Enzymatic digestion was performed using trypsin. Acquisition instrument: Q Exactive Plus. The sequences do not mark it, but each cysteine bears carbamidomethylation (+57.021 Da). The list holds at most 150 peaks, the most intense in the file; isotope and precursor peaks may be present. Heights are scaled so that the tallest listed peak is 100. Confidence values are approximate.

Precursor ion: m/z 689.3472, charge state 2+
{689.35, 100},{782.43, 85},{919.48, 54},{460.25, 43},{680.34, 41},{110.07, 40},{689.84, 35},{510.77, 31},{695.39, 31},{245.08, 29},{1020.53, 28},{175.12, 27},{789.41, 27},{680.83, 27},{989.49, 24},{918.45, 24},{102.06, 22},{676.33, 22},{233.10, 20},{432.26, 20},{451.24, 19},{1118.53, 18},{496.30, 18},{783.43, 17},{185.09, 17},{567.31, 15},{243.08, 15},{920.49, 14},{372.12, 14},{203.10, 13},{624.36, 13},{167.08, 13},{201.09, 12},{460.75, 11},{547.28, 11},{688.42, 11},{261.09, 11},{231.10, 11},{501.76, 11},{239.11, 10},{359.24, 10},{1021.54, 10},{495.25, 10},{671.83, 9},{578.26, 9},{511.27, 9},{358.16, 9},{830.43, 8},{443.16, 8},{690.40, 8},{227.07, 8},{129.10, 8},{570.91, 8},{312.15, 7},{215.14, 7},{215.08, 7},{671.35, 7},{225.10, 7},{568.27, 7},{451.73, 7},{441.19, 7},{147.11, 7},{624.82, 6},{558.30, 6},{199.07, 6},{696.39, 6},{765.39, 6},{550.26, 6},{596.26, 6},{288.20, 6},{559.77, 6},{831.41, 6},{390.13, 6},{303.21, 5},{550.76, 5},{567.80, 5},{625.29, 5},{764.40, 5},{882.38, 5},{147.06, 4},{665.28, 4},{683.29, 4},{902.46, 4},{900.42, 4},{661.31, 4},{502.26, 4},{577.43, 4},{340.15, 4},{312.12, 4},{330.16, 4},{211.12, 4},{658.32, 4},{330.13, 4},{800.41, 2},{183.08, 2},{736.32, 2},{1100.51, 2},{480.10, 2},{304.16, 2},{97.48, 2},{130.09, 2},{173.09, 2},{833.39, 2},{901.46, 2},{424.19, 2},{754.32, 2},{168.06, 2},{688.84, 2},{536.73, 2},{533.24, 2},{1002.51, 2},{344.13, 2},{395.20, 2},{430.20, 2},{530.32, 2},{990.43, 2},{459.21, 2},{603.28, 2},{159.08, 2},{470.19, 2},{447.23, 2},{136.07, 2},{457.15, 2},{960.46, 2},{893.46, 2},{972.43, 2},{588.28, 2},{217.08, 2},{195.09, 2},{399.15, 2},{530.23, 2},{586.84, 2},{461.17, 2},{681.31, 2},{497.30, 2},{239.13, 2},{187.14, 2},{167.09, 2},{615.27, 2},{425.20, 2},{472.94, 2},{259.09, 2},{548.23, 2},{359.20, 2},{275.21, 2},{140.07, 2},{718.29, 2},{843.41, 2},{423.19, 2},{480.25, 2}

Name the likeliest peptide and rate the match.
#1 EDITHSAQHALR (prob. 99%)

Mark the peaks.
102.06 is a1; 110.07 is imm. H; 159.08 is int(SA); 175.12 is y1; 187.14 is int(IT-28); 211.12 is int(TH-28); 215.14 is int(IT); 217.08 is a2; 225.10 is int(HS); 227.07 is b2-18; 239.11 is int(TH); 245.08 is b2; 288.20 is y2; 330.16 is a3; 340.15 is b3-18; 358.16 is b3; 359.24 is y3; 424.19 is int(HSAQ); 441.19 is b4-18; 451.24 is y8-18(2+); 451.73 is y8-17(2+); 459.21 is b4; 460.25 is y8(2+); 460.75 is y8(2+) M+1; 496.30 is y4; 497.30 is y4 M+1; 501.76 is y9-18(2+); 502.26 is y9-17(2+); 510.77 is y9(2+); 511.27 is y9(2+) M+1; 558.30 is y10-18(2+); 567.31 is y10(2+); 578.26 is b5-18; 596.26 is b5; 624.36 is y5; 624.82 is y11(2+); 665.28 is b6-18; 680.34 is precursor-18(2+); 680.83 is precursor-17(2+); 683.29 is b6; 689.35 is precursor(2+); 695.39 is y6; 736.32 is b7-18; 764.40 is y7-18; 782.43 is y7; 783.43 is y7 M+1; 902.46 is y8-17; 919.48 is y8; 920.49 is y8 M+1; 1020.53 is y9
Probably mixed in: EMEAELEDERK (2+, m/z 689.81): 147.11 is y1; 261.09 is b2; 303.21 is y2; 432.26 is y3; 461.17 is b4; 547.28 is y4; 676.33 is y5; 789.41 is y6; 918.45 is y7; 989.49 is y8; 1118.53 is y9